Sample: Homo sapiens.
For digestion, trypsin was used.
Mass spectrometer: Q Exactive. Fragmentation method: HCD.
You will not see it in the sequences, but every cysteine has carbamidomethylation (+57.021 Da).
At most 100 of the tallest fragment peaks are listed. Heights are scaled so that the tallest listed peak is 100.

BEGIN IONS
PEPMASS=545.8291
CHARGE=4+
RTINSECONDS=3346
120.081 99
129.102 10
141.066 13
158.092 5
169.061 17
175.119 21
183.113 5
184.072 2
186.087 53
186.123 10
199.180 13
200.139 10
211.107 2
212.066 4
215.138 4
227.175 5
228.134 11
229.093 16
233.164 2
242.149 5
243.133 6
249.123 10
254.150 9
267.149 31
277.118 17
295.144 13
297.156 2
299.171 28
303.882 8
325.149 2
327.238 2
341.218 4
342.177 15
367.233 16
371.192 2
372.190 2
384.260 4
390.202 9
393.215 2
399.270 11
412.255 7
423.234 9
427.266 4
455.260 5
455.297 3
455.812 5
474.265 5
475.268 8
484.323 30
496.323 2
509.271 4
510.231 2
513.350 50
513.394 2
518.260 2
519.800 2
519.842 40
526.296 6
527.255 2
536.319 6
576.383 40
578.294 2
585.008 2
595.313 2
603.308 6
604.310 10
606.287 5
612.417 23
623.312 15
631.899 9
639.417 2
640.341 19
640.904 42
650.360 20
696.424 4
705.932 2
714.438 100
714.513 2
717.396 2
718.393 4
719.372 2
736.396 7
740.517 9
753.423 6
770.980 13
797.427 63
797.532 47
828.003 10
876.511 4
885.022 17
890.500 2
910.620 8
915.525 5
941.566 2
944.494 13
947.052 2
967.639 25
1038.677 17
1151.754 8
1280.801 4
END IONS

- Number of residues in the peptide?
  It contains 20 residues.

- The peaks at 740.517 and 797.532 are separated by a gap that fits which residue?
  A difference of 57.015 is observed; it matches glycine (G), residue mass 57.021.

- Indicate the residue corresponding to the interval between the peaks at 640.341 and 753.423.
  Spacing 113.082 -> leucine or isoleucine (L/I), residue mass 113.084.

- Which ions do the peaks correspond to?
  imm(F) 120.081, a2 158.092, b2-NH3 169.061, y1 175.119, b2 186.087, GK internal 186.123, LI-CO internal 199.180, y3-NH3++ 200.139, EL-CO internal 215.138, LI internal 227.175, NL internal 228.134, NN internal 229.093, LAG internal 242.149, EL internal 243.133, FE-CO internal 249.123, FE internal 277.118, b3 299.171, NLI internal 341.218, INN internal 342.177, ELAG internal 371.192, IFE-H2O internal 372.190, a4 384.260, IFE internal 390.202, y7++ 399.270, b4 412.255, NLIN internal 455.260, y8++ 455.812, y9++ 484.323, y4-NH3 496.323, b5-NH3 509.271, y4 513.350, y10++ 519.842, b5 526.296, y11++ 576.383, y5 612.417, b6-NH3 623.312, y12-H2O++ 631.899, b6 640.341, y12++ 640.904, y13-NH3++ 705.932, y13++ 714.438, b7-NH3 736.396, y6 740.517, b7 753.423, y14++ 770.980, y7 797.532, y15++ 828.003, y16-NH3++ 876.511, y16++ 885.022, y8 910.620, y17++ 941.566, y9 967.639, y10 1038.677, y11 1151.754, y12 1280.801

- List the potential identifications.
  ANLINNIFELAGLGKVPLKR
How sure: 99%